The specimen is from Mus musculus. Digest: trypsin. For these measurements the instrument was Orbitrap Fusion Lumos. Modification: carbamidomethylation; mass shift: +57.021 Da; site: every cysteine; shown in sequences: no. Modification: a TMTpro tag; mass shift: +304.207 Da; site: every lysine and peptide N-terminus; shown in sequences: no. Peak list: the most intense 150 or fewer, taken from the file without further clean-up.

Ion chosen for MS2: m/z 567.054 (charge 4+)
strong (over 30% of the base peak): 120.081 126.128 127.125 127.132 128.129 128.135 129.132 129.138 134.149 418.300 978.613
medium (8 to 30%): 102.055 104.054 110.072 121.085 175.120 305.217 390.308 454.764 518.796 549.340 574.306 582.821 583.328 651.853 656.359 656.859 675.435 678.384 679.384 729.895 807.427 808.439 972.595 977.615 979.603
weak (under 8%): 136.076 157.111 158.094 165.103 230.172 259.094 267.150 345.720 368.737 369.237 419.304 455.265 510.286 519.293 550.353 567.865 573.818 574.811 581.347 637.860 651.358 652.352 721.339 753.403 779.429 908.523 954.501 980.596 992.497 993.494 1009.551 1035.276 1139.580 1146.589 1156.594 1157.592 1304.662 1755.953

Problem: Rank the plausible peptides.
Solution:
* IMEEFFQQGDKER: high

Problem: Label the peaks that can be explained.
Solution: 102.055 imm E, 104.054 imm M, 120.081 imm F, 121.085 imm F M+1, 126.128 reporter ion, 127.125 reporter ion, 127.132 reporter ion, 128.129 reporter ion, 128.135 reporter ion, 129.132 reporter ion, 129.138 reporter ion, 134.149 reporter ion, 157.111 y1-H2O, 158.094 y1-NH3, 175.120 y1, 259.094 EE internal, 305.217 whole tag, 368.737 y3(2+), 369.237 y3(2+) M+1, 390.308 a1, 418.300 b1, 419.304 b1 M+1, 454.764 y5(2+), 455.265 y5(2+) M+1, 510.286 y6-NH3(2+), 518.796 y6(2+), 519.293 y6(2+) M+1, 549.340 b2, 573.818 y7-H2O(2+), 574.306 y7-NH3(2+), 574.811 y7-NH3(2+) M+1, 582.821 y7(2+), 583.328 y7(2+) M+1, 656.359 y8(2+), 656.859 y8(2+) M+1, 678.384 b3, 679.384 b3 M+1, 729.895 y9(2+), 779.429 a4, 807.427 b4, 908.523 y5, 954.501 b5

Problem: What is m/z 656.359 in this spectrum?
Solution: m/z: 656.359 | Ion: y8(2+) | Description: the last 8 residues (FQQGDKER), charge 2+

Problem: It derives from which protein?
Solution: Phosphodiesterase (Pde4b, B1AWC9), residues 582 to 594.

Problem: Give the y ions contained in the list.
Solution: y1, y3, y5, y6, y7, y8 and y9.

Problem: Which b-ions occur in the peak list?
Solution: b1, b2, b3, b4 and b5.